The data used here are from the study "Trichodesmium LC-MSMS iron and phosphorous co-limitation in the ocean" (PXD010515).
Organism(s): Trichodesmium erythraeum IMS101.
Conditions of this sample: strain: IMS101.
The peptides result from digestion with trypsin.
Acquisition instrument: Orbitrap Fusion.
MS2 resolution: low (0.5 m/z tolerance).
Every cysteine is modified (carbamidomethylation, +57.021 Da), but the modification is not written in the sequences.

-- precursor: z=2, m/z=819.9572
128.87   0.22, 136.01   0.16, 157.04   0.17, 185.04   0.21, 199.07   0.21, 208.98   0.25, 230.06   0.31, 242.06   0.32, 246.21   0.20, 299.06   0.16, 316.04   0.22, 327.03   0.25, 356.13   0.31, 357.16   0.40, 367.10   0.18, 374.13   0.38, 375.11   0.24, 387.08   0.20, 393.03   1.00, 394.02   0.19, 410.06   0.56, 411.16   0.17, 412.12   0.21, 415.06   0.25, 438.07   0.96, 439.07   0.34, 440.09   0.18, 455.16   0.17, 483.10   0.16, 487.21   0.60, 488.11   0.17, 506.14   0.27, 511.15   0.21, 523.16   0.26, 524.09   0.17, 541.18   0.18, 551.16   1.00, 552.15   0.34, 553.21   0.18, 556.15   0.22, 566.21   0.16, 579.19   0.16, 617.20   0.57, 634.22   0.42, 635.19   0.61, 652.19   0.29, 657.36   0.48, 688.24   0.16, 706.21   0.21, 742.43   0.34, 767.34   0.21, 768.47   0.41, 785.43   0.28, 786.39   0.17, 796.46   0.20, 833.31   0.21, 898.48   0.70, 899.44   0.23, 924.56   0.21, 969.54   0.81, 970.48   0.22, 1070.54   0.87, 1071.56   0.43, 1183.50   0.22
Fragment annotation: 199.07 is a2+, 208.98 is b2-H2O+, 246.21 is y2+, 356.13 is y3-H2O+, 357.16 is y3-NH3+, 374.13 is y3+, 393.03 is y7++, 438.07 is b4-H2O+, 439.07 is b4-H2O+ isotope, 487.21 is y4+, 488.11 is y4+ isotope, 541.18 is a5+, 551.16 is b5-H2O+, 552.15 is b5-H2O+ isotope, 652.19 is b6-H2O+, 657.36 is y6+, 785.43 is y7+, 786.39 is y7+ isotope, 898.48 is y8+, 899.44 is y8+ isotope, 969.54 is y9+, 970.48 is y9+ isotope, 1070.54 is y10+, 1071.56 is y10+ isotope
Sequence: EPDNLTALQGLLQVK (confidence 99%)
Calculated mass: 1637.8988 Da
Error: +0.6 ppm
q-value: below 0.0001
Protein match: Tetratricopeptide TPR_2 (Tery_2395, Q112G1)
Residues: 81-95
Protein's organism: Trichodesmium erythraeum
Residues whose order the peaks leave open: E1-L5, G10-L11, V14-K15